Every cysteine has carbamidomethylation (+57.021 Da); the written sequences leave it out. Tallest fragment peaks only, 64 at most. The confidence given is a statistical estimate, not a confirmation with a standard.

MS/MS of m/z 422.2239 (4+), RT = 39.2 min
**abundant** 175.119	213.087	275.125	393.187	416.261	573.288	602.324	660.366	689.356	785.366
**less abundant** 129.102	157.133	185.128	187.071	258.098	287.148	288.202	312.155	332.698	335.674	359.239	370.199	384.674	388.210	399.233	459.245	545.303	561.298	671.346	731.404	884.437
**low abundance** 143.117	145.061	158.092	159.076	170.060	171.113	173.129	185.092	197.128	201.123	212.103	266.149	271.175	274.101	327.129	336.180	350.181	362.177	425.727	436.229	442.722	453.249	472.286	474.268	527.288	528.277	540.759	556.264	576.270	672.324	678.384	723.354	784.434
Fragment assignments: 145.061 internal-SG, 157.133 internal-LA-CO, 158.092 y1-NH3, 159.076 internal-GE-CO, 173.129 internal-LS-CO, 175.119 y1, 185.092 internal-PD-CO, 185.128 internal-LA, 187.071 internal-GE, 201.123 internal-LS, 212.103 internal-NP, 213.087 internal-PD, 271.175 y2-NH3, 274.101 internal-SGE, 275.125 b2, 287.148 b5++, 288.202 y2, 312.155 internal-PDV, 327.129 internal-NPD, 335.674 b6++, 336.180 y6-H2O++, 370.199 b3-H2O, 384.674 b7-NH3++, 388.210 b3, 393.187 b7++, 399.233 y3-NH3, 416.261 y3, 436.229 internal-HLAN, 442.722 b8++, 459.245 b4, 527.288 y4-H2O, 528.277 y4-NH3, 545.303 y4, 556.264 b5-NH3, 573.288 b5, 602.324 y5, 671.346 y6-H2O, 672.324 y6-NH3, 689.356 y6, 784.434 y7-H2O, 785.366 b7, 884.437 b8
Interpretation: HHLANPDVLSGEQLR
Confidence in the match: 99%
Calculated mass: 1684.8645 Da; Error: +1.2 ppm; Explained intensity: 76%; Bond coverage: 13 of 14; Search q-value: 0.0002; Neutral mass: 1684.866 Da; Residues whose order the peaks leave open: none

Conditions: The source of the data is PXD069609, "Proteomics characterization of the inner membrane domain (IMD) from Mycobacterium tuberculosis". Species of origin: Mycobacterium tuberculosis TBR27. Membrane domains of Mycobacterium tuberculosis were separated by sucrose density gradient into the inner membrane domain (IMD) and the conventional plasma membrane-cell wall fraction (PM-CW). Proteomes were compared in biological triplicates. A separate IP experiment used PyrD-HA to purify IMD vesicles, with wild-type as negative control. Sample details: material: inner membrane domain fraction; medium: Middlebrook 7H9 with OADC. Peptides were generated by digestion with trypsin. Recorded on Q Exactive.